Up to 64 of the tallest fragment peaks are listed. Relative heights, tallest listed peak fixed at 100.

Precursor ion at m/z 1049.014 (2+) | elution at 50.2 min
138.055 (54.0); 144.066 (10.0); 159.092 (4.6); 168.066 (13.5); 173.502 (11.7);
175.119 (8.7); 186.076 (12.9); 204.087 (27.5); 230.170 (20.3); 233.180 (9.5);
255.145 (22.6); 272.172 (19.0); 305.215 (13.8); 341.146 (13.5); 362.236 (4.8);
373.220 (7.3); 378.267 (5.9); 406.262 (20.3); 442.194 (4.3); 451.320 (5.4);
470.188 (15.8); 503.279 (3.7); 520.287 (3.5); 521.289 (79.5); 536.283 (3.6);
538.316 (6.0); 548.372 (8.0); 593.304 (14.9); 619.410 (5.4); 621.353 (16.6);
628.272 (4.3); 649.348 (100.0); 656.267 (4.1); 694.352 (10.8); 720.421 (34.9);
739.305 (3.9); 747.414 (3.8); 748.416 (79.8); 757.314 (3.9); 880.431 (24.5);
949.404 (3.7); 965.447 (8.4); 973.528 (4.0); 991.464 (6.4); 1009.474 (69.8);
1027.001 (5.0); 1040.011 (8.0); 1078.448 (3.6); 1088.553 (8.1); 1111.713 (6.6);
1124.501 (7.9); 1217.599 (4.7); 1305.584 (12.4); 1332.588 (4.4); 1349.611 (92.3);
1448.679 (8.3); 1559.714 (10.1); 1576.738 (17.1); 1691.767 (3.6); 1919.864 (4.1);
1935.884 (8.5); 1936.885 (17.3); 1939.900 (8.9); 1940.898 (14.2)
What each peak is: y1 +R (175.119); y2 +P (272.172); y3 +T (373.220); y4 +Y (536.283); y5 +G (593.304); y6 +T (694.352); y7 +W (880.431); y8 +E (1009.474); y9 +D (1124.501); y11 +PQ (1349.611); y12 +V (1448.679); y13 +Q (1576.738); y14 +D (1691.767); b1 +(+304.21)-T (406.262); b2 +D (521.289); b3 +Q (649.348); b4 +V (748.416); b6 +PQ (973.528); b7 +D (1088.553); b8 +E (1217.599); y2-NH3 (255.145); y8-H2O (991.464); y11-NH3 (1332.588); y13-NH3 (1559.714); b2-H2O (503.279); a1 (378.267); a3 (621.353); a4 (720.421); parent-H2O++ (1040.011); int PQD (341.146); int PQDE (470.188); int PQDEW (656.267); int PQDEWT (757.314); Imm-W (159.092); tag ion (305.215)
Best match: (+304.21)-TDQVPQDEWTGYTPR
Confidence: 99%
Chemical formula: C86[13C]7H138N22[15N]2O31
Monoisotopic mass: 2096.0135 Da
Explained intensity: 71%
Precursor neutral mass: 2096.013 Da

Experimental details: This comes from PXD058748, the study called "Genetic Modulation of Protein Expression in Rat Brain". The sample was sourced from Rattus norvegicus. Experimental condition: material: whole brain. The peptides come from proteins digested with trypsin. How were the spectra acquired? On Orbitrap Fusion, using HCD.